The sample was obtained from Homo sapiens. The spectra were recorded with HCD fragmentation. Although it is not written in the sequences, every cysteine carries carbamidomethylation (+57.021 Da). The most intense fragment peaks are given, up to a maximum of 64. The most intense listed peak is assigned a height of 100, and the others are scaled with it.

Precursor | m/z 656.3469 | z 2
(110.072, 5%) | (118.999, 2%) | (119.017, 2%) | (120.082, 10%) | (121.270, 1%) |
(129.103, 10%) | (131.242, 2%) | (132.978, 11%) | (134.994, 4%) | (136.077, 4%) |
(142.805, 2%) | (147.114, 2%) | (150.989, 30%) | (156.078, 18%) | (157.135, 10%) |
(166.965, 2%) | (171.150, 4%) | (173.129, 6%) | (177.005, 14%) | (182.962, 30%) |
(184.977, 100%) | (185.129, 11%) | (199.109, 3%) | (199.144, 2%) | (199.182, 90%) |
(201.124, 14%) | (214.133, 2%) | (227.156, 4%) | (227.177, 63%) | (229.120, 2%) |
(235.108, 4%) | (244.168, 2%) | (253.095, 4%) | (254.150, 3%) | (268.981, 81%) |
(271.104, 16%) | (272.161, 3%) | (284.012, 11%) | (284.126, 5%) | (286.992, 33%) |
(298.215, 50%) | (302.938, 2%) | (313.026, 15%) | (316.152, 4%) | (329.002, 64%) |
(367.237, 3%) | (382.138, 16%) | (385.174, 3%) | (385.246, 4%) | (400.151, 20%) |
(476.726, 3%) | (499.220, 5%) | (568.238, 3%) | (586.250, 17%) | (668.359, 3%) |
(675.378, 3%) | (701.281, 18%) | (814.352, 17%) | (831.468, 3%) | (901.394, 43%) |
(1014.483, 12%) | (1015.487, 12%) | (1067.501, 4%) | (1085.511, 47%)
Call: LIALSIDSVEDH
Match confidence: 99%
Competing matches: -
Modified residues: none
Explained intensity: 52%
Bonds covered: 10 of 11
Source protein: Peroxiredoxin-6 (PRDX6, P30041)
Residues: 68-79
Taxon: Homo sapiens
Residues the ladder does not order: none
Labelled peaks:
(110.072, 5%) <imm. H> | (118.999, 2%) <?> | (119.017, 2%) <?> | (120.082, 10%) <?> | (121.270, 1%) <?> |
(129.103, 10%) <?> | (131.242, 2%) <?> | (132.978, 11%) <?> | (134.994, 4%) <?> | (136.077, 4%) <?> |
(142.805, 2%) <?> | (147.114, 2%) <?> | (150.989, 30%) <?> | (156.078, 18%) <y1> | (157.135, 10%) <int IA-CO> |
(166.965, 2%) <?> | (171.150, 4%) <?> | (173.129, 6%) <int LS-CO> | (177.005, 14%) <?> | (182.962, 30%) <?> |
(184.977, 100%) <?> | (185.129, 11%) <int IA> | (199.109, 3%) <?> | (199.144, 2%) <?> | (199.182, 90%) <a2> |
(201.124, 14%) <int LS> | (214.133, 2%) <?> | (227.156, 4%) <?> | (227.177, 63%) <b2> | (229.120, 2%) <int ID> |
(235.108, 4%) <?> | (244.168, 2%) <?> | (253.095, 4%) <y2-H2O> | (254.150, 3%) <int ALS-H2O> | (268.981, 81%) <?> |
(271.104, 16%) <y2> | (272.161, 3%) <int ALS> | (284.012, 11%) <?> | (284.126, 5%) <?> | (286.992, 33%) <?> |
(298.215, 50%) <b3> | (302.938, 2%) <?> | (313.026, 15%) <?> | (316.152, 4%) <int SID> | (329.002, 64%) <?> |
(367.237, 3%) <?> | (382.138, 16%) <y3-H2O> | (385.174, 3%) <?> | (385.246, 4%) <int IALS> | (400.151, 20%) <y3> |
(476.726, 3%) <?> | (499.220, 5%) <y4> | (568.238, 3%) <y5-H2O> | (586.250, 17%) <y5> | (668.359, 3%) <?> |
(675.378, 3%) <?> | (701.281, 18%) <y6> | (814.352, 17%) <y7> | (831.468, 3%) <?> | (901.394, 43%) <y8> |
(1014.483, 12%) <y9> | (1015.487, 12%) <y9 isotope> | (1067.501, 4%) <y10-H2O> | (1085.511, 47%) <y10>